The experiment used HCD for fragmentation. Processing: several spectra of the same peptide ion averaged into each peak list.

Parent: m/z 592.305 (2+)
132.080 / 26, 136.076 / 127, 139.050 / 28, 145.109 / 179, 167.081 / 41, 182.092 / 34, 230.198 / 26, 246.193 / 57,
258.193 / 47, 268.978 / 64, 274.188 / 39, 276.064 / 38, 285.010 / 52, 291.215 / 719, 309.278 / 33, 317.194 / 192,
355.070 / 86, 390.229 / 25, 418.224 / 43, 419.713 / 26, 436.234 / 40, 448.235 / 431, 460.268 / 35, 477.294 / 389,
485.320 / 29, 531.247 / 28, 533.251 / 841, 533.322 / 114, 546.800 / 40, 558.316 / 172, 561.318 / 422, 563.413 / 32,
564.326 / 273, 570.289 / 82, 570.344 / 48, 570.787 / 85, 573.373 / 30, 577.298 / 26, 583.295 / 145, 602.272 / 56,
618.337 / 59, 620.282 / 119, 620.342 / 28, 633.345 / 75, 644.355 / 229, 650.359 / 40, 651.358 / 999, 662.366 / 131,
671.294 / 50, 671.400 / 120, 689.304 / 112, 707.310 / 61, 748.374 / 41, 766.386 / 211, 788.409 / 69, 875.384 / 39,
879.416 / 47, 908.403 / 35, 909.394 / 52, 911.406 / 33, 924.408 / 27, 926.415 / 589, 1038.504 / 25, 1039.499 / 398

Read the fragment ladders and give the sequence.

The precursor, m/z 592.305 with charge state 2+, has neutral mass 1182.595 Da.

Start at 19.018 (water plus a proton) and follow the y series from the C-terminus:
y1 291.215: +272.197 = K(+144.10)
y2 477.294: +186.079 = W
y3 564.326: +87.032 = S
y4 651.358: +87.032 = S
y5 766.386: +115.028 = D
y 926.415: +160.029 = tentatively C + G, order unknown
Subtracting the last y ion from MH+: 257.19 = L/I with the terminal +144.10

The b series is read from the N-terminus and starts from a proton (1.007):
b1 258.193: +257.186 = L/I with the terminal +144.10
b 418.224: +160.031 = tentatively C + G, order unknown
b 533.251: +115.027 = D
b 620.282: +87.031 = S
b 707.310: +87.028 = S
(MH+ - H2O) less the final b ion: 458.28 = tentatively K(+144.10) + W, order unknown

Result: [iTRAQ4plex]-L(160.031 Da)DSSWK[iTRAQ4plex], incomplete where a mass is shown. Each L may be isoleucine.

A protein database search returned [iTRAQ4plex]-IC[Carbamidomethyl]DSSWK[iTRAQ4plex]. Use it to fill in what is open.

- C[Carbamidomethyl]: calculated 160.031, observed 160.031
Its calculated mass is 1182.595 Da, and the precursor gives 1182.595.

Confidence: 0.99
Ions assigned: 291.215 (y1) | 477.294 (y2) | 564.326 (y3) | 651.358 (y4) | 766.386 (y5) | 926.415 (y6) | 258.193 (b1) | 418.224 (b2) | 533.251 (b3) | 620.282 (b4) | 707.310 (b5) | 274.188 (y1-NH3) | 460.268 (y2-NH3) | 633.345 (y4-H2O) | 748.374 (y5-H2O) | 908.403 (y6-H2O) | 909.394 (y6-NH3) | 602.272 (b4-H2O) | 689.304 (b5-H2O) | 875.384 (b6-H2O) | 230.198 (a1) | 390.229 (a2) | 583.295 (precursor-H2O^2) | 276.064 (internal-C[Carbamidomethyl]D) | 145.109 (whole tag)